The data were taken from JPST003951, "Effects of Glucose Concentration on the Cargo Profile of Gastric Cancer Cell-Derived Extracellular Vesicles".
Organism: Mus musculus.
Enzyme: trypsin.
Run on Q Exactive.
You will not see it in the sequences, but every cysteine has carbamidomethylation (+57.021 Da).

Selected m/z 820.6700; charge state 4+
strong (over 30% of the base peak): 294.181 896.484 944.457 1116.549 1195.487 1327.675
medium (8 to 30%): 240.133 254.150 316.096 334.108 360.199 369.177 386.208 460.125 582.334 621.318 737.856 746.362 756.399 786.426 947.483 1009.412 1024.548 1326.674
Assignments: {"756.399": "y6", "944.457": "y8 +GM", "1116.549": "y10 +TA", "1326.674": "y12 +PL", "746.362": "b14^2", "369.177": "b4-H2O", "737.856": "b14-NH3^2"}
Sequences that fit:
1. AEVSIQNNKDGTYAVTYVPLTAGMYTLTMK (confidence 0.60)